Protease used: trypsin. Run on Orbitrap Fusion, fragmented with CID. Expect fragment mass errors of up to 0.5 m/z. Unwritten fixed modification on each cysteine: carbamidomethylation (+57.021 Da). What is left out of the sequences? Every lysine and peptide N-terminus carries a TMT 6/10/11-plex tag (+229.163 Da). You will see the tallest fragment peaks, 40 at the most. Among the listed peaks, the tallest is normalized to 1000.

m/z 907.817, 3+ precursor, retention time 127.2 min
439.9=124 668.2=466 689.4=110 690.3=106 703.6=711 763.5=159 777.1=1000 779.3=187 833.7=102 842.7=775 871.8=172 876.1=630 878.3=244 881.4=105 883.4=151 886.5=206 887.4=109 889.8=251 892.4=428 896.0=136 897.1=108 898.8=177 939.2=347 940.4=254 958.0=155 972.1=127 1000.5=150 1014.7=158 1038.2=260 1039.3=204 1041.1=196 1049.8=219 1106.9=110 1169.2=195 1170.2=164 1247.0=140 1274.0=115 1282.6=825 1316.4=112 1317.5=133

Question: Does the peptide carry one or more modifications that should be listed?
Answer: No.

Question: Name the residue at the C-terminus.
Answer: R, that is, arginine.

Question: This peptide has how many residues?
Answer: It has 20 residues.

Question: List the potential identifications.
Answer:
#1 QYKPSASNAFMVCGVLYATR (confident)

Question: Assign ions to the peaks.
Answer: {"y7+": 779.3, "y8+": 939.2, "y9+": 1038.2, "y10+": 1169.2, "y11+": 1316.4, "b3+": 878.3, "b8++": 668.2, "b9++": 703.6, "b10++": 777.1, "b11++": 842.7, "b12++": 892.4, "b13++": 972.1, "b14++": 1000.5, "b15++": 1049.8, "b16++": 1106.9, "b19++": 1274.0, "b8-NH3+": 1317.5, "b15-H2O++": 1041.1, "y9+ iso1": 1039.3, "y10+ iso1": 1170.2}

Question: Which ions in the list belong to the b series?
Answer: b3, b8, b9, b10, b11, b12, b13, b14, b15, b16 and b19.

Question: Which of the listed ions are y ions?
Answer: y7, y8, y9, y10 and y11.

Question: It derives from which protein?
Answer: Olfactomedin-4 (OLFM4, Q6UX06), residues 425 to 444.

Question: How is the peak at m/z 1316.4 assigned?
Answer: You are looking at y11+ at m/z 1316.4, which corresponds to the last 11 residues (FMVCGVLYATR), charge 1+.